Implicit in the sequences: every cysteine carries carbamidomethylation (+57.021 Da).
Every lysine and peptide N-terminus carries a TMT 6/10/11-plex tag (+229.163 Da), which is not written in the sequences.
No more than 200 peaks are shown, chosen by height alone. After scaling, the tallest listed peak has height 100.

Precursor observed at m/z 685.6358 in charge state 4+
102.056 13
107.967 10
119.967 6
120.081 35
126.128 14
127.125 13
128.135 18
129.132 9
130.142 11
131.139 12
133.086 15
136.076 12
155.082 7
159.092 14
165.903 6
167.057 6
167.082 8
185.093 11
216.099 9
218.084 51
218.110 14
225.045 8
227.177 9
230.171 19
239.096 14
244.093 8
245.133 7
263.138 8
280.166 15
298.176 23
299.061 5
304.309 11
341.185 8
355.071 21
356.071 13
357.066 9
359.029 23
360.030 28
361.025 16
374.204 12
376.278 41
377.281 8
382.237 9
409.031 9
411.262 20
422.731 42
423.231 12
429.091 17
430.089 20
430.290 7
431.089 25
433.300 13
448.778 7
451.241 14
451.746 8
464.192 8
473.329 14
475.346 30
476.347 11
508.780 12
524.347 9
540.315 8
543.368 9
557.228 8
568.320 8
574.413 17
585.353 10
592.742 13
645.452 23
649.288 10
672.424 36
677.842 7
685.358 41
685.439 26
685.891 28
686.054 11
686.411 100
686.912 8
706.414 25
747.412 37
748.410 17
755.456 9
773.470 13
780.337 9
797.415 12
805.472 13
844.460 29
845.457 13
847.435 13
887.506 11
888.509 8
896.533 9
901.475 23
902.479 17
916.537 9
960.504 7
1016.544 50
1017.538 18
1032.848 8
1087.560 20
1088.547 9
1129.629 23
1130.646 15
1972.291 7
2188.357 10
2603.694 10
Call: SLLETNEIPSLILWGPPGCGK (0.99)
Precursor error: +2.1 ppm
Intensity explained: 39%
Bond coverage: 13 of 20
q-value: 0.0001
Protein match: ATPase WRNIP1 (Wrnip1, Q8CG07)
Organism: Rattus norvegicus
Observed mass: 2738.514 Da
Order not fixed by the main ion series: S1-L2, P9-L13, P17-C19
Interpreted peaks: 376.278 y1 +K; 433.300 y2 +G; 747.412 y5 +PGC; 374.204 y5(2+); 844.460 y6 +P; 422.731 y6(2+); 901.475 y7 +G; 451.241 y7(2+); 1087.560 y8 +W; 430.290 b2 +SL; 543.368 b3 +L; 672.424 b4 +E; 773.470 b5 +T; 887.506 b6 +N; 1016.544 b7 +E; 1129.629 b8 +I; 755.456 b5-H2O; 280.166 internal-IPS-H2O; 298.176 internal-IPS; 411.262 internal-IPSL; 524.347 internal-PSLIL; 102.056 imm E; 159.092 imm W; 230.171 whole tag; 126.128 reporter; 127.125 reporter; 128.135 reporter; 129.132 reporter; 130.142 reporter; 131.139 reporter; 377.281 y1 13C; 423.231 y6(2+) 13C; 451.746 y7(2+) 13C; 748.410 y5 13C; 845.457 y6 13C; 888.509 b6 13C; 902.479 y7 13C

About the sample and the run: Taxon: Rattus norvegicus. The sample: material: adenohypophysis; multiplexed conditions: negative control and GnRH (gonadorelin) treated. Protein digestion was performed with trypsin. The measurements used Q Exactive HF as the mass spectrometer and HCD for fragmentation.